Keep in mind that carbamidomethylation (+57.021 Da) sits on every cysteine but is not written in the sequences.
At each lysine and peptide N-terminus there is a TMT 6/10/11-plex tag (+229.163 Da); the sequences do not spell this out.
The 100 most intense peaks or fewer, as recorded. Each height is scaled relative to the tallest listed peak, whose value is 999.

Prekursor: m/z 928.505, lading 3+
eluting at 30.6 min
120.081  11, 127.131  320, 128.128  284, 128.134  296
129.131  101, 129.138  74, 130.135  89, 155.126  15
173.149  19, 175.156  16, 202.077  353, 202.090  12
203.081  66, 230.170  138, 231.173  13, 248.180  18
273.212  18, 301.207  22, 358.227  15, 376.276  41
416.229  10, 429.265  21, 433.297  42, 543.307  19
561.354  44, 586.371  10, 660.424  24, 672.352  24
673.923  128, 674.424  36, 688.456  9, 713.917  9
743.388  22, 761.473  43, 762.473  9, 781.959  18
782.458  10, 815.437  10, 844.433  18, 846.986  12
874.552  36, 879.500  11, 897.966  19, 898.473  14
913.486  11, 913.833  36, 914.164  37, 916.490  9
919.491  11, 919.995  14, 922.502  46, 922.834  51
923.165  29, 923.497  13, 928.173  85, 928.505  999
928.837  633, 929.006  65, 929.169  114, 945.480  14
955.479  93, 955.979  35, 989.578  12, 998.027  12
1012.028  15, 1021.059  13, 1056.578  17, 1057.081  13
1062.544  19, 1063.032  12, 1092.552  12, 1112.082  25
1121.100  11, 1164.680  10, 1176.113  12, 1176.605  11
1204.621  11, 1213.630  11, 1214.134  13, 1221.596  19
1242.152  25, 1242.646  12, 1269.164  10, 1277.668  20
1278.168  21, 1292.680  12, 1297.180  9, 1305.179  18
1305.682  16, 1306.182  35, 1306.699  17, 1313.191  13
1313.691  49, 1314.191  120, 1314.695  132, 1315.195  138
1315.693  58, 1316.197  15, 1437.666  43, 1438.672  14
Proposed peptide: AGANEATTFETDKDLTVQGK (prob. 50%); alternatively AGANEATTFETDKDITVQGK (prob. 50%)
Leucine and isoleucine cannot be told apart here.
Measured neutral mass: 2782.493 Da
Fragment assignments (top candidate):
mz,ion
928.505,prec(3+)
928.837,prec(3+) 13C
127.131,reporter ion
128.134,reporter ion
128.128,reporter ion
230.170,cleaved tag
673.923,y8(2+)
929.169,prec(3+) 13C2
129.131,reporter ion
955.479,b14(2+)
130.135,reporter ion
129.138,reporter ion
922.834,prec-H2O(3+) 13C
922.502,prec-H2O(3+)
561.354,y3
1437.666,b12
761.473,y5
433.297,y2
376.276,y1
674.424,y8(2+) 13C
874.552,y6
955.979,b14(2+) 13C
923.165,prec-H2O(3+) 13C2
1242.152,y19(2+)
1112.082,b17(2+)
672.352,b5
660.424,y4
301.207,b1
743.388,b6
429.265,b3
1221.596,b10
897.966,b13(2+)
1062.544,b16(2+)
543.307,b4
844.433,b7
273.212,a1
781.959,y10(2+)
1056.578,y15(2+)
1012.028,b15(2+)
358.227,b2
1438.672,b12 13C
898.473,b13(2+) 13C
945.480,b8
923.497,prec-H2O(3+) 13C3
1057.081,y15(2+) 13C
1021.059,y14(2+)
231.173,cleaved tag 13C
1214.134,y18(2+) 13C
989.578,y7
1242.646,y19(2+) 13C
1176.113,b18(2+)
1092.552,b9
1121.100,y16(2+)
1204.621,b19(2+)
1176.605,b18(2+) 13C
1213.630,y18(2+)
120.081,immonium F
586.371,int(KDL)
782.458,y10(2+) 13C
762.473,y5 13C

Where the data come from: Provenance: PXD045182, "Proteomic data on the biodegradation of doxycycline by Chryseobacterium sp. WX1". Taxonomy: Chryseobacterium sp. P567. Sample conditions: strain: WX1; material: cells; time: 24 h; medium: doxycycline degradation medium. Protein digestion was performed with trypsin. Mass spectrometer: Orbitrap Exploris 480. Fragmentation method: HCD.